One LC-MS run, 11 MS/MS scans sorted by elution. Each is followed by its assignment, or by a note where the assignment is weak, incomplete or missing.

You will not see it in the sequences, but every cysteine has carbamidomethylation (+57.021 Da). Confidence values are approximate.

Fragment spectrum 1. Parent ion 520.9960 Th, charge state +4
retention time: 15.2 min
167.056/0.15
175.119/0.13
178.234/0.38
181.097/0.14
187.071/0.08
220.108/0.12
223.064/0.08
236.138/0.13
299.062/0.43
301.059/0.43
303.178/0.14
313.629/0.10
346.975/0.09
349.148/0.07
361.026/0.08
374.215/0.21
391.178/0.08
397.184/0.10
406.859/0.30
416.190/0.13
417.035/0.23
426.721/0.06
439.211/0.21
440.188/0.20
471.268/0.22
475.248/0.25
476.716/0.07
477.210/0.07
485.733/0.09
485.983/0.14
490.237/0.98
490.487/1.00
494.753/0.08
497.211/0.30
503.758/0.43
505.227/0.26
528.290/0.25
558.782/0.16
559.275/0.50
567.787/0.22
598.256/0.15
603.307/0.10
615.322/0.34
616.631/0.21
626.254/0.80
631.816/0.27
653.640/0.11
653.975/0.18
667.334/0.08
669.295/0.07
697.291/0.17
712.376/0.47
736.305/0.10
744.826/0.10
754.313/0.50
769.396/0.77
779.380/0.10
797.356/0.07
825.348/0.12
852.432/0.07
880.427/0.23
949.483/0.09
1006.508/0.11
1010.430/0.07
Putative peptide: not identified

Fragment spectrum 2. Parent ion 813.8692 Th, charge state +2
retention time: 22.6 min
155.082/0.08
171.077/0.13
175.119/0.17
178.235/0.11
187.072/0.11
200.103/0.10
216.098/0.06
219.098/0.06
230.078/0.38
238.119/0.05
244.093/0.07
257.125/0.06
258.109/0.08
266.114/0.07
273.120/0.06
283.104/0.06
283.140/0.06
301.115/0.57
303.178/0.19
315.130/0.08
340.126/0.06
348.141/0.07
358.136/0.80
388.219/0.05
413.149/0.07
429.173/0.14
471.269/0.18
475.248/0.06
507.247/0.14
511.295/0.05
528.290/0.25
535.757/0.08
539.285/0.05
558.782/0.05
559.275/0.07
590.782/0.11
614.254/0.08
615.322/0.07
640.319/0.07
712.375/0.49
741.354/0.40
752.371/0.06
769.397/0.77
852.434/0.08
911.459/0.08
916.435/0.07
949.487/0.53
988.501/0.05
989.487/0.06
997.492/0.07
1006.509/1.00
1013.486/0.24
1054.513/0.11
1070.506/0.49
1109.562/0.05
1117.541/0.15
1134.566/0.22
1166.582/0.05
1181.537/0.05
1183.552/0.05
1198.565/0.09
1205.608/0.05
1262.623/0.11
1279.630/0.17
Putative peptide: [Carbamyl]-GEAGAQGPM[Oxidation]GPSGPAGAR
Estimated confidence: 85%
Ions assigned:
  155.082 int(GP)
  175.119 y1
  200.103 int(AQ)
  230.078 b2
  257.125 int(GAQ)
  258.109 int(EAG)
  273.120 a3
  283.104 b3-18
  283.140 int(QGP)
  301.115 b3
  303.178 y3
  340.126 b4-18
  358.136 b4
  429.173 b5
  471.269 y5
  475.248 y11-64^2+
  507.247 y11^2+
  528.290 y6
  535.757 y12^2+
  590.782 y13-18^2+
  614.254 b7
  615.322 y7
  712.375 y8
  752.371 y9-17
  769.397 y9
  852.434 y10-64
  916.435 y10
  949.487 y11-64
  1006.509 y12-64
  1013.486 y11
  1070.506 y12
  1134.566 y13-64
  1181.537 y13-17
  1198.565 y13
  1205.608 y14-64
  1262.623 y15-64

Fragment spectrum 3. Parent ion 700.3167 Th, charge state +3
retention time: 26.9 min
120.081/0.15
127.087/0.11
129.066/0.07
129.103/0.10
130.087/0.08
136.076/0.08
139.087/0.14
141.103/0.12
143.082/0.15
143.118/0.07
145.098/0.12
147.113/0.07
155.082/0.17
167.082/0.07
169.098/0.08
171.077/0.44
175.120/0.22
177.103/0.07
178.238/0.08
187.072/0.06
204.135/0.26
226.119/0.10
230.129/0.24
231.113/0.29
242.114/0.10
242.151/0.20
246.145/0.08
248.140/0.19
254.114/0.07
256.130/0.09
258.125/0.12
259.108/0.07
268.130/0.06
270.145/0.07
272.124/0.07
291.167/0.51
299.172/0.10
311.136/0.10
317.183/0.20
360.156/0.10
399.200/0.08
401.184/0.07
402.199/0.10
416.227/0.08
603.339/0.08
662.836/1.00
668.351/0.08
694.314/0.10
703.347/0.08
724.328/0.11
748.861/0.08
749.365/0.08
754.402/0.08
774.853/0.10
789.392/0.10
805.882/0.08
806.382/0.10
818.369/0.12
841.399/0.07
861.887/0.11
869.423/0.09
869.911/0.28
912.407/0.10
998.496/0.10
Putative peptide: no reliable match

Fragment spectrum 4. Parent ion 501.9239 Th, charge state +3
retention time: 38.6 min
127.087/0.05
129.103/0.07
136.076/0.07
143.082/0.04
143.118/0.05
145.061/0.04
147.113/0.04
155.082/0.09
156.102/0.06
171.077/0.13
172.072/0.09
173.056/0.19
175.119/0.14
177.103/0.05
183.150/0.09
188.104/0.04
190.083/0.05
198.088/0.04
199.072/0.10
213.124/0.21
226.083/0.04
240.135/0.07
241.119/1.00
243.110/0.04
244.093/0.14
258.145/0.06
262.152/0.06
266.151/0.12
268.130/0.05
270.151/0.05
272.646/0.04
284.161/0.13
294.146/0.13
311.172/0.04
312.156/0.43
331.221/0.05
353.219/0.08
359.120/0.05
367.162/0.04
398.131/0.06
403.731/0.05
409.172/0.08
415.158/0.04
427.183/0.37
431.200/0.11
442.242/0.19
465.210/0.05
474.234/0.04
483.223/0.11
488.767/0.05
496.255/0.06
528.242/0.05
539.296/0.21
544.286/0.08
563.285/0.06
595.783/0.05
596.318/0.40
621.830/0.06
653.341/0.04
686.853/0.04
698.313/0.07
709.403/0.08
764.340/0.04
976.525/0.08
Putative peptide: DGANGIP[Oxidation]GPIGPP[Oxidation]GPR
Estimated confidence: 70%
Ions assigned:
  145.061 a2
  173.056 b2
  175.119 y1
  226.083 b3-18
  243.110 int(GAN)
  244.093 b3
  268.130 int(P[Oxidation]GP)
  270.151 y5^2+
  284.161 int(GIP[Oxidation])
  398.131 b5-17
  403.731 y8^2+
  415.158 b5
  442.242 y4
  488.767 y10^2+
  528.242 b6
  539.296 y5
  596.318 y6
  698.313 b8
  709.403 y7
  976.525 y10

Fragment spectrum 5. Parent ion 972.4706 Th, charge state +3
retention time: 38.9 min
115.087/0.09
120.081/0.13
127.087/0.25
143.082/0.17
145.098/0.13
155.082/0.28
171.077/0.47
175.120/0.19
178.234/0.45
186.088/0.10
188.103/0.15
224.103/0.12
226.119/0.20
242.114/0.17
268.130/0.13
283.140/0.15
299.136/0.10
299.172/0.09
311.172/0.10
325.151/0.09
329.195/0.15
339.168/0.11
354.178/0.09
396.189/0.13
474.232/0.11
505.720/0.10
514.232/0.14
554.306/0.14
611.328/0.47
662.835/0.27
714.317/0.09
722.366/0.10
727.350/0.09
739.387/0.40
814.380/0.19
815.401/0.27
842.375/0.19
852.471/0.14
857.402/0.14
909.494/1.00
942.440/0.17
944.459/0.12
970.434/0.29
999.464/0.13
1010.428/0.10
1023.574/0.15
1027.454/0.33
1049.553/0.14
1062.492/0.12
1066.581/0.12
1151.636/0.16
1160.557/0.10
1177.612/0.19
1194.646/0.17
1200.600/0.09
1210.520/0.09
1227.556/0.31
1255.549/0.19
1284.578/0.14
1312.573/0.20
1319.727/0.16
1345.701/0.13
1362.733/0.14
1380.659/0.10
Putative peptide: QGDRGEAGAQGPMGPSGPAGAR[Deamidated]GIQGPQGPR
Estimated confidence: 90%
Ions assigned:
  127.087 int(GP-28)
  155.082 int(GP)
  175.120 y1
  186.088 b2
  224.103 int(GPS-18)
  226.119 int(PQ)
  242.114 int(GPS)
  283.140 int(QGP)
  299.136 int(GPSG)
  299.172 int(GIQ)
  329.195 y3
  339.168 int(PSGP)
  354.178 int(AQGP)
  505.720 b11-17^2+
  514.232 b5
  554.306 y5
  611.328 y6
  714.317 b7
  722.366 y7-17
  739.387 y7
  814.380 a9
  842.375 b9
  852.471 y8
  909.494 y9
  942.440 a10
  970.434 b10
  999.464 a11
  1010.428 b11-17
  1027.454 b11
  1049.553 y10-17
  1066.581 y10
  1177.612 y12-17
  1194.646 y12
  1227.556 a13
  1255.549 b13
  1284.578 a14
  1312.573 b14
  1345.701 y14-17
  1362.733 y14

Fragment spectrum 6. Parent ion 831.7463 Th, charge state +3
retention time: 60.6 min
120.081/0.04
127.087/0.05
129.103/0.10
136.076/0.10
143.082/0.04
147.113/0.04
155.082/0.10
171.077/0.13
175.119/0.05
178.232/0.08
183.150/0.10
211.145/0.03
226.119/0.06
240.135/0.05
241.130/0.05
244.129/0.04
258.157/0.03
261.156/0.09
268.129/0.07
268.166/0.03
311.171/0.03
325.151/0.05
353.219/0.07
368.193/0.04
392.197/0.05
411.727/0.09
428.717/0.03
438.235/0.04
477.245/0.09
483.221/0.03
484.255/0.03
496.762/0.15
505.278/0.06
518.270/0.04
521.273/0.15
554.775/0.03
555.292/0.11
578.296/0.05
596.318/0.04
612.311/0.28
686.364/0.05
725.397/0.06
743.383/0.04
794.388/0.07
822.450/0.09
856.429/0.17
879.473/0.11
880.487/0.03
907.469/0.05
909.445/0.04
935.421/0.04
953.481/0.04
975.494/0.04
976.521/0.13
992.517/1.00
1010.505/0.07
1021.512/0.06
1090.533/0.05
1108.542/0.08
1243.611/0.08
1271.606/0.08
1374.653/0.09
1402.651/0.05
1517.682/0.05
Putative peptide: GPVGPSGPP[Oxidation]GKDGTSGHP[Oxidation]GPIGP[Oxidation]P[Oxidation]GPR
Estimated confidence: 35%
Ions assigned:
  127.087 a2
  143.082 int(P[Oxidation]G-28)
  155.082 b2
  171.077 int(P[Oxidation]G)
  175.119 y1
  183.150 int(PI-28)
  211.145 int(PI)
  244.129 int(KD)
  268.129 int(GPP[Oxidation])
  268.166 int(GPI)
  311.171 b4
  325.151 int(GPP[Oxidation]G)
  411.727 y8^2+
  438.235 int(PVGPS)
  477.245 b6-18
  496.762 y10^2+
  555.292 y5
  612.311 y6
  725.397 y7
  822.450 y8
  879.473 y9
  975.494 y10-17
  992.517 y10

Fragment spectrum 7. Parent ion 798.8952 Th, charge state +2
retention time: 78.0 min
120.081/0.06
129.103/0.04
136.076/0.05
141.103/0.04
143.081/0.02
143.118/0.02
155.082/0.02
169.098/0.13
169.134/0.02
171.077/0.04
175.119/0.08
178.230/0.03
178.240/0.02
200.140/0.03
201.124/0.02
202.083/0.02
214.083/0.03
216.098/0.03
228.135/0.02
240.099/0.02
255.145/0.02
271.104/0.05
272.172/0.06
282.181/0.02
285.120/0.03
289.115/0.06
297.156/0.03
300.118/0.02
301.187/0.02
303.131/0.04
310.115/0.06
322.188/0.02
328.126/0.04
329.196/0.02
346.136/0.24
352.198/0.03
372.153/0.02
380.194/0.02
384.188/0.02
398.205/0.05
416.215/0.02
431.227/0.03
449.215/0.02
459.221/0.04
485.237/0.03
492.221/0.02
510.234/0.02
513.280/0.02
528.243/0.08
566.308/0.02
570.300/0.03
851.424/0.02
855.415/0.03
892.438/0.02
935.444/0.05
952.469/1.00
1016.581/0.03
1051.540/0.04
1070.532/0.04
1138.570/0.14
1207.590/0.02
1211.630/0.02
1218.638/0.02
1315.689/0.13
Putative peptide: [Carbamyl]-STGGISVPGPMGPSGPR
Estimated confidence: 90%
Ions assigned:
  155.082 int(PG)
  175.119 y1
  201.124 int(IS)
  214.083 b2-18
  216.098 int(TGG)
  228.135 int(GGI)
  255.145 y2-17
  271.104 b3-18
  272.172 y2
  289.115 b3
  328.126 b4-18
  329.196 y3
  346.136 b4
  431.227 a5
  459.221 b5
  513.280 y5
  528.243 b6-18
  570.300 y6
  855.415 y9
  935.444 y10-17
  952.469 y10
  1051.540 y11
  1138.570 y12

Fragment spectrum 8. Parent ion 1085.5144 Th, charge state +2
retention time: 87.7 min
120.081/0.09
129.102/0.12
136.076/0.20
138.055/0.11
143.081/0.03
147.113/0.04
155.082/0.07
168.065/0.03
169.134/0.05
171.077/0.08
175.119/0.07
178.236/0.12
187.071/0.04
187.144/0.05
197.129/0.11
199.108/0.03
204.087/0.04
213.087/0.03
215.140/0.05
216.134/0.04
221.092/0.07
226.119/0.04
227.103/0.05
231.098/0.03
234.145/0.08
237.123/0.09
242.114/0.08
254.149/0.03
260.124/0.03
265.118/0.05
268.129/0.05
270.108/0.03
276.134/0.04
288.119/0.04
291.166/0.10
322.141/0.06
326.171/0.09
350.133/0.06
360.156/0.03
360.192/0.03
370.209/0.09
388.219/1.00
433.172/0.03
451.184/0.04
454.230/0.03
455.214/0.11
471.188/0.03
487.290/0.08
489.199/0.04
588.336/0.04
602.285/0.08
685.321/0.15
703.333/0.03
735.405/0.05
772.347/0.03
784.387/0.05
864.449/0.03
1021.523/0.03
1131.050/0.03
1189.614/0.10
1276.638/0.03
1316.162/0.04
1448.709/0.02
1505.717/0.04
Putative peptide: ITYGETGGN[Deamidated]SPVQ[Deamidated]EFTVPGSK
Estimated confidence: 95%
Ions assigned:
  120.081 imm F
  129.102 y1-18
  136.076 imm Y
  147.113 y1
  155.082 int(PG)
  187.071 int(GE)
  187.144 a2
  197.129 b2-18
  213.087 int(ET-18)
  215.140 b2
  216.134 y2-18
  221.092 int(YG)
  231.098 int(ET)
  234.145 y2
  237.123 int(TY-28)
  242.114 int(PGS)
  254.149 int(VPG)
  265.118 int(TY)
  270.108 int(GET-18)
  288.119 int(GET)
  291.166 y3
  322.141 int(TYG)
  326.171 int(PVQ[Deamidated])
  350.133 int(YGE)
  360.192 b3-18
  370.209 y4-18
  388.219 y4
  451.184 int(TYGE)
  455.214 int(PVQ[Deamidated]E)
  487.290 y5
  588.336 y6
  602.285 int(PVQ[Deamidated]EF)
  703.333 int(PVQ[Deamidated]EFT)
  735.405 y7
  864.449 y8
  1189.614 y11
  1276.638 y12
  1505.717 y15

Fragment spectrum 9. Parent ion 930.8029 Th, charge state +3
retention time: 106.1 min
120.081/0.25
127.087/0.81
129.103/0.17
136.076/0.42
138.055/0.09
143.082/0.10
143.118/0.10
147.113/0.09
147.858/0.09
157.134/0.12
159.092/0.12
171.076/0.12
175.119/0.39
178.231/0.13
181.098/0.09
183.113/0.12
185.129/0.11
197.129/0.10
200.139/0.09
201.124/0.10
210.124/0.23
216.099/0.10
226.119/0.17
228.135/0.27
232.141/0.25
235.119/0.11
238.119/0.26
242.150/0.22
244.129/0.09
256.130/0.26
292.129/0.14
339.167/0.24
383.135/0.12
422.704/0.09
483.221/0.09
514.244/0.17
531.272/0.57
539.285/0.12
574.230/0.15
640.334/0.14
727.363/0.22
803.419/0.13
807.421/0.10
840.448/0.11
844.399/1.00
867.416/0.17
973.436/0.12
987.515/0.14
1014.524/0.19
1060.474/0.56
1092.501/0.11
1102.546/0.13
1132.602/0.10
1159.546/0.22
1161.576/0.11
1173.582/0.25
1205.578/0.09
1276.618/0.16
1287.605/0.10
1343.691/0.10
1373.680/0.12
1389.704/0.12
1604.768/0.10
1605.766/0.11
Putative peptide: ALSQEITRDFN[Deamidated]LLQVSEPSEPCVR selected as M+1
Estimated confidence: 90%
Ions assigned:
  120.081 imm F
  157.134 a2
  175.119 y1
  185.129 b2
  422.704 y7^2+
  514.244 y4-17
  531.272 y4
  807.421 b14-17^2+
  844.399 y7
  973.436 y8
  1014.524 b9
  1060.474 y9
  1159.546 y10
  1276.618 b11
  1287.605 y11
  1389.704 b12

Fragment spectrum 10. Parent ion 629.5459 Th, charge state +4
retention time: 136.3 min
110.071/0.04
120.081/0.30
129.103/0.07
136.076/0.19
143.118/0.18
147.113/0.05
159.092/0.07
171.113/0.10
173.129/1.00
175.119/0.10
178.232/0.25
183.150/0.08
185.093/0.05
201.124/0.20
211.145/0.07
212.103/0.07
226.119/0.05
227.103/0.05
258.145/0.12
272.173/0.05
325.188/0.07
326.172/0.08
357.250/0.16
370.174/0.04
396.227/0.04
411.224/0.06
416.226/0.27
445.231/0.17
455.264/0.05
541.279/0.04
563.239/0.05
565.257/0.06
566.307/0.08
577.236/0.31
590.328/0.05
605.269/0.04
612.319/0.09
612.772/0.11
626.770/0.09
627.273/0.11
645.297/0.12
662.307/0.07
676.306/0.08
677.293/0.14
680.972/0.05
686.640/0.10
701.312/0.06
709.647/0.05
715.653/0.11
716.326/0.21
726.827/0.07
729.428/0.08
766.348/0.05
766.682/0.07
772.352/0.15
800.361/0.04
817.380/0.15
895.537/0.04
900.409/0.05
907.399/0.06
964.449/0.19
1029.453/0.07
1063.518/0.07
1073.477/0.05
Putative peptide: SLGISPFHEFAEVVFTANDSGPR and a calcium ion in place of two protons (+37.947 Da), position not fixed by the fragments
Estimated confidence: 90%
Ions assigned:
  110.071 imm H
  120.081 imm F
  143.118 int(LG-28)
  171.113 int(LG)
  173.129 a2
  175.119 y1
  185.093 int(SP)
  201.124 b2
  258.145 b3
  272.173 y2
  411.224 b8-18^2+
  416.226 y4
  565.257 y20^4+
  605.269 y16^3+
  612.772 b11^2+
  645.297 y6
  677.293 b12^2+
  686.640 y18^3+
  715.653 y19^3+
  716.326 y7
  726.827 b13^2+
  772.352 y21^3+
  800.361 y8-17
  817.380 y8
  907.399 y16^2+
  964.449 y9
  1029.453 y18^2+
  1063.518 y10

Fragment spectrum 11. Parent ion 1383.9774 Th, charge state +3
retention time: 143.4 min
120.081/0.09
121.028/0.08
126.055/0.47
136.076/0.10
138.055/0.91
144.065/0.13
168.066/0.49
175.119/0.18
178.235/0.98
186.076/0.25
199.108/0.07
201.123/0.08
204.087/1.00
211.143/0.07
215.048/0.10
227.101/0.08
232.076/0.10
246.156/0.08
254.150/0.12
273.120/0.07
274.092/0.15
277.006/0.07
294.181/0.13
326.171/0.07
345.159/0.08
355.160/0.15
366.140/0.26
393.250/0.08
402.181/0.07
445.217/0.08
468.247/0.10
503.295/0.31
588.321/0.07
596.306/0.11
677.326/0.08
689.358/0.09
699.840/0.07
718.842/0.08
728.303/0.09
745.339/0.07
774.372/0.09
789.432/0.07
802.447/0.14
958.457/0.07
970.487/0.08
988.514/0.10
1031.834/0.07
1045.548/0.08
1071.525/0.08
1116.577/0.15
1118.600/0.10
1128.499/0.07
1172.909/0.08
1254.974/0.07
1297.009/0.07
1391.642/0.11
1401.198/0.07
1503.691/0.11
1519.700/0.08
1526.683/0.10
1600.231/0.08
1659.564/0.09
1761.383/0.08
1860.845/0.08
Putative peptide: ACLQNSAIIATPEQ[Deamidated]LQAAYEDGFHQCDAGWLADQTVR selected as M+1
Estimated confidence: 75%
Close rivals: ACLQ[Deamidated]NSAIIATPEQLQAAYEDGFHQCDAGWLADQTVR selected as M+1 [10%]
Ions assigned, assuming the first:
  120.081 imm F
  136.076 imm Y
  175.119 y1
  232.076 b2
  273.120 int(NSA)
  345.159 b3
  402.181 int(CLQ)
  503.295 y4
  689.358 y6
  728.303 b7-17
  745.339 b7
  802.447 y7
  988.514 y8
  1045.548 y9
  1116.577 y10
  1391.642 y12
  1503.691 y26^2+
  1519.700 y13
  1860.845 y16

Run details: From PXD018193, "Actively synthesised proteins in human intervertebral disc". Sample source (organism): Homo sapiens. Sample conditions: material: nucleus pulposus; treatment: ex vivo explant culture with heavy arginine and lysine in hypoxia (1% oxygen); time: 7 days; medium: arginine- and lysine-free alpha-MEM with 10% dialysed FBS, Arg6 and Lys4. Protease used: trypsin. Tandem mass spectra were obtained on Orbitrap Fusion Lumos by means of HCD fragmentation.